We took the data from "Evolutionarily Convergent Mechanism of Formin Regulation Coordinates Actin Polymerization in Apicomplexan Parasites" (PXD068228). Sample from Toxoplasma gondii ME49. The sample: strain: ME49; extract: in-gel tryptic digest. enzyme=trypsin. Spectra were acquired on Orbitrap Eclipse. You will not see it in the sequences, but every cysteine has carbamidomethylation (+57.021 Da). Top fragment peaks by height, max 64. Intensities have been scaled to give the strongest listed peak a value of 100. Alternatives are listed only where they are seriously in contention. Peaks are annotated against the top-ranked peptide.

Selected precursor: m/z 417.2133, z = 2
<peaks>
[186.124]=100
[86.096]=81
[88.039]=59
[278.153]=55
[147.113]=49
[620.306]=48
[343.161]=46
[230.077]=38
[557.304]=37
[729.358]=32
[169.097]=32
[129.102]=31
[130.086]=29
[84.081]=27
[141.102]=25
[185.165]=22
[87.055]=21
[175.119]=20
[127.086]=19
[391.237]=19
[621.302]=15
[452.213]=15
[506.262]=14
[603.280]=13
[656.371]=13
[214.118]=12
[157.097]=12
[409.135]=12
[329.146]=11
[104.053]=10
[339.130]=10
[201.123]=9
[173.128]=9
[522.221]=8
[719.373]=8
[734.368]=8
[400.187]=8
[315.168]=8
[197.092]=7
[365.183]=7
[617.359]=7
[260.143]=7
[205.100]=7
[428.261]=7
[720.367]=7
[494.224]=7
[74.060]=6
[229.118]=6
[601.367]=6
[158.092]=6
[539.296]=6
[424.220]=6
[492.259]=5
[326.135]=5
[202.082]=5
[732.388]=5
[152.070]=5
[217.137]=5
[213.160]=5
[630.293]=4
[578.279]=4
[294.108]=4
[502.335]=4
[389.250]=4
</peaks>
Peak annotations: y1 = 147.113, y2 = 278.153, y3 = 391.237, y4 = 506.262, y5 = 620.306, y6 = 719.373, b2 = 214.118, y1-18 = 129.102, y1-17 = 130.086, y2-18 = 260.143, y5-17 = 603.280, b2-17 = 197.092, a1 = 87.055, a2 = 186.124, int(DI-28) = 201.123, int(ND-28) = 202.082, int(DI) = 229.118, int(ND) = 230.077, int(VND) = 329.146, int(NDI) = 343.161, immonium K-17 = 84.081, immonium L/I = 86.096, immonium D = 88.039, immonium M = 104.053
Shortlist:
1. NVNDIMK, 0.99
Modifications: none; Share of listed intensity explained: 62%; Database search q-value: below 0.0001; Protein match: Rhoptry neck protein RON5 (RON5, S8ERS3); Position in protein: 705-711; Species: Toxoplasma gondii